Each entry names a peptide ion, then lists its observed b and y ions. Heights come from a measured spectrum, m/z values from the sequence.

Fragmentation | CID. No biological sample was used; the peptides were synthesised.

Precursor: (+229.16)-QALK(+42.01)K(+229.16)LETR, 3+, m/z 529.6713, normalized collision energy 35
175.119 <30> [y1] 276.167 <250> [y2] 358.229 <40> [b1] 429.266 <30> [b2] 438.279 <10> [y5^2] 518.293 <20> [y4] 535.360 <90> [b5^2] 542.350 <20> [b3] 579.874 <20> [y7^2] 591.902 <150> [b6^2]
615.393 <80> [y8^2] 656.424 <1000> [b7^2] 706.948 <130> [b8^2] 712.456 <20> [b4]

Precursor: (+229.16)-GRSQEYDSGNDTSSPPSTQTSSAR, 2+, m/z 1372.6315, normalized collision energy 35
521.268 <20> [y5] 530.325 <10> [b3] 658.383 <10> [b4] 787.426 <80> [b5] 796.861 <10> [y16^2] 950.489 <20> [b6] 1031.512 <210> [y10] 1048.472 <120> [b18^2] 1065.516 <850> [b7] 1118.544 <20> [y11]
1163.025 <20> [b20^2] 1205.576 <60> [y12] 1209.570 <10> [b9] 1250.057 <30> [b22^2] 1285.576 <80> [b23^2] 1306.623 <1000> [y13] 1323.613 <200> [b10] 1421.650 <130> [y14] 1438.640 <830> [b11] 1535.693 <20> [y15]
1626.719 <20> [b13] 1679.747 <760> [y17] 1713.751 <60> [b14] 1794.774 <30> [y18] 1810.804 <10> [b15] 1957.837 <70> [y19]

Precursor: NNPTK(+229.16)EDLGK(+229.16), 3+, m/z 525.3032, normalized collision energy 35
229.093 <121> [b2] 326.146 <15> [b3] 376.276 <121> [y1] 392.729 <106> [b5^2] 427.194 <61> [b4] 433.297 <500> [y2] 457.251 <121> [b6^2] 514.764 <182> [b7^2] 546.381 <242> [y3] 571.306 <303> [b8^2]
574.358 <106> [y6^2] 599.817 <76> [b9^2] 624.882 <76> [y7^2] 661.408 <136> [y4] 673.408 <1000> [y8^2] 790.451 <151> [y5]

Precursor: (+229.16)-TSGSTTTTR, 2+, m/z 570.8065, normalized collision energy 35
175.119 <680> [y1] 276.167 <150> [y2] 290.158 <40> [y5^2] 331.218 <520> [b1] 333.674 <40> [y6^2] 362.185 <20> [y7^2] 377.214 <160> [y3] 418.250 <260> [b2] 475.271 <230> [b3] 478.262 <270> [y4]
579.310 <160> [y5] 663.351 <550> [b5] 666.342 <170> [y6] 723.363 <560> [y7] 764.399 <990> [b6] 810.395 <1000> [y8] 865.446 <710> [b7] 966.494 <700> [b8]

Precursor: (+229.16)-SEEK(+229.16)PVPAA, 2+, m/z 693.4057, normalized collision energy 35
258.145 <50> [y3] 317.202 <10> [b1] 446.245 <40> [b2] 454.266 <10> [y5] 466.776 <120> [b4^2] 515.303 <70> [b5^2] 564.837 <1000> [b6^2] 575.287 <90> [b3] 613.363 <80> [b7^2] 648.882 <310> [b8^2]
811.524 <60> [y6] 932.545 <60> [b4] 940.567 <20> [y7] 1069.609 <10> [y8] 1128.667 <120> [b6]

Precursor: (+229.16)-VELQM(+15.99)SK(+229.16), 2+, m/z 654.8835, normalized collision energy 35
329.239 <561> [b1] 376.276 <390> [y1] 458.281 <1000> [b2] 463.308 <390> [y2] 571.365 <659> [b3] 610.343 <439> [y3] 699.424 <561> [b4] 738.402 <366> [y4] 846.459 <171> [b5] 851.486 <512> [y5]
933.491 <122> [b6] 980.528 <585> [y6]

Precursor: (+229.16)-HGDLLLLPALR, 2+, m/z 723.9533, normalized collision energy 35
288.203 <10> [y2] 367.229 <140> [b1] 383.226 <30> [b5^2] 424.251 <20> [b2] 439.768 <140> [b6^2] 456.293 <200> [y4] 496.311 <20> [b7^2] 539.278 <930> [b3] 544.837 <10> [b8^2] 569.377 <110> [y5]
580.355 <10> [b9^2] 652.362 <130> [b4] 682.461 <150> [y6] 765.446 <220> [b5] 795.545 <170> [y7] 878.530 <310> [b6] 908.629 <1000> [y8] 991.614 <410> [b7] 1023.656 <80> [y9] 1080.678 <410> [y10]
1159.704 <50> [b9] 1272.788 <80> [b10]

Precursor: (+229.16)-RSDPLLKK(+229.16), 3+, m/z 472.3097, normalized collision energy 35
193.639 <45> [b1^2] 309.231 <91> [y3^2] 376.276 <1000> [y1] 386.271 <318> [b1] 399.737 <864> [b5^2] 414.299 <91> [y5^2] 456.279 <818> [b6^2] 504.371 <955> [y2] 515.329 <45> [y7^2] 520.327 <500> [b7^2]
617.455 <455> [y3] 798.467 <182> [b5] 911.551 <91> [b6]

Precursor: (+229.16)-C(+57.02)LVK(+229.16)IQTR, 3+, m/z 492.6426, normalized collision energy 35
175.119 <190> [y1] 259.158 <100> [y4^2] 276.167 <50> [y2] 390.201 <250> [b1] 404.225 <70> [y3] 437.787 <80> [y5^2] 480.309 <1000> [b4^2] 503.285 <190> [b2] 517.309 <100> [y4] 536.851 <640> [b5^2]
543.863 <290> [y7^2] 600.881 <930> [b6^2] 602.353 <180> [b3] 651.404 <710> [b7^2] 874.567 <30> [y5] 973.636 <20> [y6] 1072.695 <20> [b5] 1086.720 <20> [y7]

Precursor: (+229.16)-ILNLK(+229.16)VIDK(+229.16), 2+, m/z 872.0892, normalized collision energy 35
343.254 <120> [b1] 376.276 <700> [y1] 456.338 <100> [b2] 491.303 <100> [y2] 520.865 <40> [b5^2] 530.860 <20> [y5^2] 570.381 <220> [b3] 587.402 <40> [y6^2] 604.387 <120> [y3] 626.941 <100> [b7^2]
644.424 <80> [y7^2] 683.465 <130> [b4] 684.455 <490> [b8^2] 700.966 <250> [y8^2] 703.455 <170> [y4] 1040.723 <210> [b5] 1060.713 <170> [y5] 1139.792 <160> [b6] 1173.797 <90> [y6] 1252.876 <140> [b7]
1287.840 <140> [y7] 1367.903 <1000> [b8] 1400.924 <170> [y8]

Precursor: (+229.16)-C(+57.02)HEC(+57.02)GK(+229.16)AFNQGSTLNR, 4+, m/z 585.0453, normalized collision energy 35
264.134 <30> [b2^2] 289.162 <20> [y2] 328.655 <130> [b3^2] 388.206 <10> [y7^2] 390.201 <20> [b1] 402.246 <70> [y3] 408.670 <60> [b4^2] 410.876 <140> [b6^3] 434.555 <300> [b7^3] 437.181 <20> [b5^2]
445.228 <10> [y8^2] 483.577 <240> [b8^3] 503.294 <80> [y4] 518.762 <20> [y9^2] 521.592 <380> [b9^3] 527.260 <310> [b2] 554.281 <20> [y10^2] 561.293 <180> [y13^3] 564.278 <1000> [b10^3] 590.326 <60> [y5]
604.307 <40> [y14^3] 612.296 <50> [b12^3] 615.810 <60> [b6^2] 645.978 <30> [b13^3] 647.347 <290> [y6] 651.328 <80> [b7^2] 656.302 <40> [b3] 721.687 <30> [b15^3] 724.863 <130> [b8^2] 732.910 <30> [y11^2]
761.420 <80> [y12^2] 775.406 <70> [y7] 781.884 <70> [b9^2] 841.436 <110> [y13^2] 845.913 <20> [b10^2] 873.354 <30> [b5] 874.424 <30> [b11^2] 889.449 <80> [y8] 905.957 <10> [y14^2] 1036.517 <10> [y9]

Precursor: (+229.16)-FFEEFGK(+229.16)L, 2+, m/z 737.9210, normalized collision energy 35
377.239 <420> [b1] 476.271 <130> [y6^2] 489.360 <100> [y2] 524.307 <230> [b2] 546.381 <320> [y3] 549.805 <10> [y7^2] 653.350 <560> [b3] 672.374 <1000> [b7^2] 693.450 <660> [y4] 782.392 <530> [b4]
822.492 <480> [y5] 929.461 <240> [b5] 951.535 <330> [y6] 986.482 <110> [b6] 1098.603 <680> [y7]

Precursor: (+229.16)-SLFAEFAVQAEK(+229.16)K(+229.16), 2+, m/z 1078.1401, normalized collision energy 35
317.202 <80> [b1] 376.276 <150> [y1] 430.286 <270> [b2] 577.355 <450> [b3] 580.874 <40> [y6^2] 616.392 <30> [y7^2] 648.392 <320> [b4] 689.927 <130> [y8^2] 733.534 <660> [y2] 754.448 <50> [y9^2]
777.434 <930> [b5] 789.966 <90> [y10^2] 862.576 <340> [y3] 863.501 <220> [y11^2] 890.506 <280> [b12^2] 920.043 <100> [y12^2] 924.503 <760> [b6] 933.613 <660> [y4] 995.540 <1000> [b7] 1061.672 <500> [y5]
1094.608 <490> [b8] 1160.740 <610> [y6] 1222.667 <380> [b9] 1231.777 <590> [y7] 1293.704 <190> [b10] 1378.846 <610> [y8] 1422.747 <260> [b11] 1507.888 <310> [y9] 1578.926 <310> [y10] 1725.994 <170> [y11]
1780.005 <140> [b12] 1839.078 <70> [y12]